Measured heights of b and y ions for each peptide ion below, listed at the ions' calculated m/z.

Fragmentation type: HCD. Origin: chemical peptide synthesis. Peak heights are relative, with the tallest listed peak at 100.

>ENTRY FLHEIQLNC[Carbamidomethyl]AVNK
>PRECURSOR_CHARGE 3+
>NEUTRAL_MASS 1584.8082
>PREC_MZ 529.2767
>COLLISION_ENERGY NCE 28
      m/z     Abund       ion
  147.113        16        y1
  261.156        51        y2
  264.134         2      b4^2
  296.150        10      y5^2
  320.676         5      b5^2
  353.171        12      y6^2
  360.224        36        y3
  384.706        35      b6^2
  398.219        16        b3
  409.713         8      y7^2
  431.261        40        y4
  441.248         8      b7^2
  498.269         9      b8^2
  527.261        46        b4
  578.284        10      b9^2
  591.292        85        y5
  613.803         2     b10^2
  640.345        53        b5
  663.335         6     y11^2
  705.335       100        y6
  719.877         1     y12^2
  768.404        83        b6
  818.419        47        y7
  881.488        21        b7
  995.531         7        b8
 1226.599         3       b10

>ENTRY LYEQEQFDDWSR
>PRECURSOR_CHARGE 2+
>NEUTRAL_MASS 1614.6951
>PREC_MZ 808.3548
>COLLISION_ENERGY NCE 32
      m/z     Abund       ion
  175.119        21        y1
  262.151        32        y2
  277.155        70        b2
  406.197        19        b3
  448.230        87        y3
  534.256         6        b4
  563.257        66        y4
  605.760         2      y9^2
  663.298         6        b5
  678.284        68        y5
  791.357         2        b6
  825.353       100        y6
  953.411        81        y7
 1082.454        97        y8
 1210.512        60        y9
 1339.555        76       y10
 1502.618        11       y11

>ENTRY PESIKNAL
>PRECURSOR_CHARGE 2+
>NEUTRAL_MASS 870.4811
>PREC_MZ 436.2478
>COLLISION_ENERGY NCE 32
      m/z     Abund       ion
  132.102        51        y1
  203.139        29        y2
  227.103       100        b2
  314.135        61        b3
  317.182        12        y3
  335.182        17      b6^2
  370.701        41      b7^2
  427.219        22        b4
  445.277        80        y4
  558.361        16        y5
  645.393        51        y6
  669.357        11        b6
  740.394        16        b7
  774.436        48        y7

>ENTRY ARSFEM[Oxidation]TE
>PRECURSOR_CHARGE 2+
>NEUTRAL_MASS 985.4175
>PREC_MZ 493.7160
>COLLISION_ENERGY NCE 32
      m/z     Abund       ion
  148.060        37        y1
  228.146        13        b2
  249.108        36        y2
  315.178         5        b3
  369.666        10      b6^2
  462.246        26        b4
  591.289       100        b5
  738.324        42        b6
  839.372        10        b7

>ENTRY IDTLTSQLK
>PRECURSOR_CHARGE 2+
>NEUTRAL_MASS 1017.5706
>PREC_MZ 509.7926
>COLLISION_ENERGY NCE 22
      m/z     Abund       ion
  147.113         8        y1
  229.118        68        b2
  260.197         6        y2
  330.166        24        b3
  388.255         5        y3
  395.737        11      y7^2
  443.250         6        b4
  475.287        23        y4
  544.298         3        b5
  576.335        57        y5
  689.419        26        y6
  759.388         3        b7
  790.467       100        y7
  872.472         4        b8
  905.494        50        y8

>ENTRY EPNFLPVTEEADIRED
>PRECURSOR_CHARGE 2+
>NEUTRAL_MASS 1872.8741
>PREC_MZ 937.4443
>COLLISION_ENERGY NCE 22
      m/z     Abund       ion
  341.146         1        b3
  419.188        12        y3
  488.214         8        b4
  532.273         8        y4
  601.298        28        b5
  637.299        11     y11^2
  647.299         4        y5
  693.841         3     y12^2
  718.337         4        y6
  797.419         2        b7
  824.397         2     y14^2
  847.379         5        y7
  872.923         2     y15^2
  976.422         5        y8
 1077.469        11        y9
 1176.538         2       y10
 1273.591       100       y11
 1386.675         8       y12
 1533.743         2       y13

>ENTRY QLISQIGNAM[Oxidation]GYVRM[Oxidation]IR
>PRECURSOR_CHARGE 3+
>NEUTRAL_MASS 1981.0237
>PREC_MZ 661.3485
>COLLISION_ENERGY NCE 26
      m/z     Abund       ion
  175.119         3        y1
  242.150        24        b2
  355.234        14        b3
  442.266         3        b4
  564.786         3      y9^2
  570.325         2        b5
  621.808         7     y10^2
  650.318        91     y11^2
  706.860        57     y12^2
  770.890        28     y13^2
  814.406       100     y14^2
  870.948        69     y15^2
  927.490         5     y16^2